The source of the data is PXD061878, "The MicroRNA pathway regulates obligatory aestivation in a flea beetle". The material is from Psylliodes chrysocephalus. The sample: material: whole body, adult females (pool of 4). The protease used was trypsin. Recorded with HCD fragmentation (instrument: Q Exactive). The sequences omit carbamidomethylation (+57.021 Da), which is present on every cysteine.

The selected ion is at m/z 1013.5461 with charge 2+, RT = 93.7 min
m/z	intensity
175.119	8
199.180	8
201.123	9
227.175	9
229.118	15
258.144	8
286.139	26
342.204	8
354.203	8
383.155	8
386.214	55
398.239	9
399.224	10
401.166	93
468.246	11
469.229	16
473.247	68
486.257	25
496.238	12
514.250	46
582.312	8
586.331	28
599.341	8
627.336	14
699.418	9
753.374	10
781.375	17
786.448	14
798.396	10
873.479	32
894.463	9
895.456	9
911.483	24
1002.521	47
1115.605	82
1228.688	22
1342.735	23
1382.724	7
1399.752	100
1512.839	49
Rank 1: DGIDILGNIIESSILSPNR
Probability: 0.99
Lower-ranked matches: -
Molecular formula: C87H148N24O31 | Calculated mass: 2025.0742 Da | Error: +1.7 ppm | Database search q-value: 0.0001 | Residues the ladder does not order: D1-I3, P17-N18
Explained peaks:
| m/z | ion |
|---|---|
| 175.119 | y1 |
| 199.180 | int IL-CO |
| 201.123 | int SI |
| 227.175 | int IL |
| 229.118 | int ID |
| 258.144 | a3 |
| 286.139 | b3 |
| 342.204 | int IDI |
| 383.155 | b4-H2O |
| 386.214 | y3 |
| 398.239 | int ILGN |
| 399.224 | int GIDI |
| 401.166 | b4 |
| 473.247 | y4 |
| 486.257 | a5 |
| 496.238 | b5-H2O |
| 514.250 | b5 |
| 586.331 | y5 |
| 599.341 | a6 |
| 627.336 | b6 |
| 699.418 | y6 |
| 781.375 | b8-NH3 |
| 786.448 | y7 |
| 798.396 | b8 |
| 873.479 | y8 |
| 894.463 | b9-NH3 |
| 911.483 | b9 |
| 1002.521 | y9 |
| 1115.605 | y10 |
| 1228.688 | y11 |
| 1342.735 | y12 |
| 1382.724 | y13-NH3 |
| 1399.752 | y13 |
| 1512.839 | y14 |